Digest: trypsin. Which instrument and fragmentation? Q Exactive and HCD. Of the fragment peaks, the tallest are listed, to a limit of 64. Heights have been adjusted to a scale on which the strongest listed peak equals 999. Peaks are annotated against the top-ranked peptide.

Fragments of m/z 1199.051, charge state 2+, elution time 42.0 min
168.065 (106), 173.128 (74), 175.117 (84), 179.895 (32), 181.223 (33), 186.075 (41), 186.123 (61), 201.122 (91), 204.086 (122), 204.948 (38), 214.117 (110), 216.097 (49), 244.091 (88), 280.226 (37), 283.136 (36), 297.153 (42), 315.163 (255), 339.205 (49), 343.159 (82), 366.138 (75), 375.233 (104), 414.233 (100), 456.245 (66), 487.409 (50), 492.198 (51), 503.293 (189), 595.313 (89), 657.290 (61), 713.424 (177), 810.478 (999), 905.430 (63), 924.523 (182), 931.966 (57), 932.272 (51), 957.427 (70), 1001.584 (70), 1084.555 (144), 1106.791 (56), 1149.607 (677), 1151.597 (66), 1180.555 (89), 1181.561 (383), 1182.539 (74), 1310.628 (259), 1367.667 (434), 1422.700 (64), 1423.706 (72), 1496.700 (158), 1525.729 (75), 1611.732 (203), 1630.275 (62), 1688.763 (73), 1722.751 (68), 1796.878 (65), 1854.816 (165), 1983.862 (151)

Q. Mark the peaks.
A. 175.117 y1; 375.233 y3; 503.293 y4; 713.424 y6; 810.478 y7; 924.523 y8; 1084.555 y9; 1310.628 y11; 1367.667 y12; 1496.700 y13; 1611.732 y14; 1854.816 y16; 1983.862 y17; 201.122 b2; 315.163 b3; 414.233 b4; 1722.751 y15-NH3; 297.153 b3-H2O; 173.128 a2; 186.123 internal VN-CO; 214.117 internal VN; 216.097 internal DQ-CO; 244.091 internal DQ; 343.159 internal NVE

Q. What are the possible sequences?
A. TVNVEDQDEGPEC[+57.0215]NPPIQTVR
Chance of being right: 0.99
Other candidates: nothing close